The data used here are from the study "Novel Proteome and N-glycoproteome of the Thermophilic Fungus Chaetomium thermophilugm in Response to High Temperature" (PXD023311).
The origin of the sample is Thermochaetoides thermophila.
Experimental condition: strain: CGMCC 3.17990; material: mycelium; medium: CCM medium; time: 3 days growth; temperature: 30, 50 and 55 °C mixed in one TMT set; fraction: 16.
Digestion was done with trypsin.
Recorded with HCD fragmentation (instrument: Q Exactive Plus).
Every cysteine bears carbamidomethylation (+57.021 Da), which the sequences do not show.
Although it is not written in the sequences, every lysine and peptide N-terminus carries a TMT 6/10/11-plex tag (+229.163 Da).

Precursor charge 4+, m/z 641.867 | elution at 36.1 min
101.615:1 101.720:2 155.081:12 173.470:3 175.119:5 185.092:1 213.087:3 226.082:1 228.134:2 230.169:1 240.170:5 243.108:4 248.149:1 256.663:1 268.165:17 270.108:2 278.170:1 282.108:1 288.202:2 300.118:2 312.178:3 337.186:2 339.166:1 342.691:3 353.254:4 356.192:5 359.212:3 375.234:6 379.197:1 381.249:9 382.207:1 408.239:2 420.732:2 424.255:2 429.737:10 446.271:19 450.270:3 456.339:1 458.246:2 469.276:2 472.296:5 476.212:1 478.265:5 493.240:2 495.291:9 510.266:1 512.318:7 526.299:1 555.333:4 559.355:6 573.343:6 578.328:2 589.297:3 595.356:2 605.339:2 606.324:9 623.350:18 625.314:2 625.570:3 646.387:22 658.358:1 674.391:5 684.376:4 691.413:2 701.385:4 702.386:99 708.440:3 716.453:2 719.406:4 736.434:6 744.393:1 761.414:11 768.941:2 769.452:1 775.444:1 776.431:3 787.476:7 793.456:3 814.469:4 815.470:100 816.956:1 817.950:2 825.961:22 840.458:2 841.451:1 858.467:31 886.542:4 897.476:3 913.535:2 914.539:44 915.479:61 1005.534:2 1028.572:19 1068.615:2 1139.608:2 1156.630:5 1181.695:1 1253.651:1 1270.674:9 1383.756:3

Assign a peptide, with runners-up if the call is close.
#1 ELTELVPGILNQLGPDSLASLR | 0.99

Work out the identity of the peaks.
175.119: y1
288.202: y2
375.234: y3
446.271: y4
559.355: y5
646.387: y6
761.414: y7
858.467: y8
429.737: y8++
915.479: y9
458.246: y9++
1028.572: y10
1156.630: y11
1270.674: y12
1383.756: y13
825.961: y16++
359.212: b1
472.296: b2
573.343: b3
702.386: b4
815.470: b5
914.539: b6
1068.615: b8
1181.695: b9
744.393: y7-NH3
840.458: y8-H2O
420.732: y8-H2O++
897.476: y9-H2O
1139.608: y11-NH3
1253.651: y12-NH3
816.956: y16-H2O++
555.333: b3-H2O
684.376: b4-H2O
674.391: a4
787.476: a5
886.542: a6
155.081: internal-PG
185.092: internal-PD-CO
213.087: internal-PD
228.134: internal-LN
243.108: internal-NQ
268.165: internal-PGI
270.108: internal-GPD
282.108: internal-PDS-H2O
300.118: internal-PDS
356.192: internal-LNQ
381.249: internal-PGIL
469.276: internal-ILNQ
495.291: internal-PGILN
623.350: internal-PGILNQ
230.169: whole tag

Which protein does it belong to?
Nascent polypeptide-associated complex subunit beta (CTHT_0014390, G0S1Q0, Chaetomium thermophilum), residues 133 to 154.

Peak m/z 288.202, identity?
m/z 288.202 is y2: the last 2 residues (LR), charge 1+.